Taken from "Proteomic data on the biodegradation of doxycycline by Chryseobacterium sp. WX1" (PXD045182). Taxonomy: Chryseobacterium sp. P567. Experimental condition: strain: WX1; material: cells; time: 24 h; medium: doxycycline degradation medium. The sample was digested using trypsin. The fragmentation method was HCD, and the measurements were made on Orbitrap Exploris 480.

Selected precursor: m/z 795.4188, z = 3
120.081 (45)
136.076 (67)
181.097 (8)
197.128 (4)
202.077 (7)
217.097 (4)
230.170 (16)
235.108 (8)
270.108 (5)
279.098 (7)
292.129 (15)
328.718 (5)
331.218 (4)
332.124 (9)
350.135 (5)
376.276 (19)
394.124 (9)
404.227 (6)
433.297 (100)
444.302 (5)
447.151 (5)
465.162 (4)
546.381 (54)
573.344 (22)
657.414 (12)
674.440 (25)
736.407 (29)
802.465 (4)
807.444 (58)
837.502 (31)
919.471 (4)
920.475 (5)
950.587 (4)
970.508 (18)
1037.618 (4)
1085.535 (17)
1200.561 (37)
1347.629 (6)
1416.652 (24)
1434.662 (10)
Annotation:
mz,ion
376.276,y1 +K(tmt)
433.297,y2 +G
546.381,y3 +L
674.440,y4 +Q
837.502,y5 +Y
950.587,y6 +I
1037.618,y7 +S
331.218,b1 +(tmt)-T
444.302,b2 +L
573.344,b3 +E
736.407,b4 +Y
807.444,b5 +A
970.508,b6 +Y
1085.535,b7 +D
1200.561,b8 +D
1347.629,b9 +F
1434.662,b10 +S
657.414,y4-NH3
1416.652,b10-H2O
235.108,internal-YA
279.098,internal-YD
292.129,internal-YQ
350.135,internal-AYD
394.124,internal-YDD
465.162,internal-AYDD
120.081,imm. F
136.076,imm. Y
230.170,tag ion
Possible peptides:
- (tmt)-TLEYAYDDFSIYQLGK(tmt) 99%
Modifications: a TMT 6/10/11-plex tag on the N-terminus and a TMT 6/10/11-plex tag on K16 | Theoretical neutral mass: 2383.2353 Da | Bond coverage: 15 of 15 | Residues whose order the peaks leave open: none